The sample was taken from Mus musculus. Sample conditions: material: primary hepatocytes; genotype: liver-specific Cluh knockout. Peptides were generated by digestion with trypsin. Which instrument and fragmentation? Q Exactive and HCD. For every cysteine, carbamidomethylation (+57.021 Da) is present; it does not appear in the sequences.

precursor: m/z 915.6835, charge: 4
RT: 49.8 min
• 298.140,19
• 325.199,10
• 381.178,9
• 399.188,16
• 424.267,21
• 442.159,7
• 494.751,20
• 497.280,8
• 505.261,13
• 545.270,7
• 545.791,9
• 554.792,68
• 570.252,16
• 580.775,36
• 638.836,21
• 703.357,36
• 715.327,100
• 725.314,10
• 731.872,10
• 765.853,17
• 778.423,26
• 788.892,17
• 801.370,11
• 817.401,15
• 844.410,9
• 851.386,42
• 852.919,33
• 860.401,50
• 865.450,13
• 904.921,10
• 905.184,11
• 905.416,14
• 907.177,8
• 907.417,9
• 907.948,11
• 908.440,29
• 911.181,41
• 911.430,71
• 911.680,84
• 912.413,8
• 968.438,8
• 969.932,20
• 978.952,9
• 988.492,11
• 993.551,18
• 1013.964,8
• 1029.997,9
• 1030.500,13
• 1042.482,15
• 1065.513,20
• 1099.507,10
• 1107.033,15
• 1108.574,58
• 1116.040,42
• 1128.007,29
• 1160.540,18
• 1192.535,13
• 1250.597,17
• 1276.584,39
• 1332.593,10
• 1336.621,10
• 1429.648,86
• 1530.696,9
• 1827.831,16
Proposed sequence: APRVPQESKDPAEGNGAQPEATPGDGDKPEETQEK (confidence 0.99)
Calculated monoisotopic mass: 3658.6983 Da
Error: +1.8 ppm
Bond coverage: 21 of 34
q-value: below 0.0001
Protein match: Neutral alpha-glucosidase AB (Ganab, Q8BHN3)
Residues: 183-217
Species: Mus musculus
Identified fragments:
y4 505.261
y7 860.401
y8 988.492
y8²⁺ 494.751
y10 1160.540
y10²⁺ 580.775
y12 1332.593
y13 1429.648
y13²⁺ 715.327
y14 1530.696
y14²⁺ 765.853
y15²⁺ 801.370
y17 1827.831
y19²⁺ 1013.964
y20²⁺ 1042.482
y21²⁺ 1099.507
y22²⁺ 1128.007
y23²⁺ 1192.535
y25²⁺ 1276.584
y25³⁺ 851.386
b3 325.199
b4 424.267
b7 778.423
b8 865.450
b9 993.551
b9²⁺ 497.280
b10 1108.574
b10²⁺ 554.792
b12²⁺ 638.836
b13²⁺ 703.357
b14²⁺ 731.872
b15²⁺ 788.892
b16²⁺ 817.401
b16³⁺ 545.270
b17²⁺ 852.919
b20²⁺ 1029.997
b21²⁺ 1065.513
b22²⁺ 1116.040
b25²⁺ 1250.597
b27²⁺ 1336.621
y17-H2O²⁺ 905.416
y18-NH3²⁺ 969.932
b10-H2O²⁺ 545.791
b17-NH3²⁺ 844.410
b18-H2O²⁺ 907.948
b18-NH3²⁺ 908.440
b22-H2O²⁺ 1107.033
prec-H2O⁴⁺ 911.181
prec-NH3⁴⁺ 911.430
PAE internal 298.140
PEAT internal 399.188
PGDGD internal 442.159
PGDGDK internal 570.252
prec-NH3⁴⁺ 13C 911.680
b20²⁺ 13C 1030.500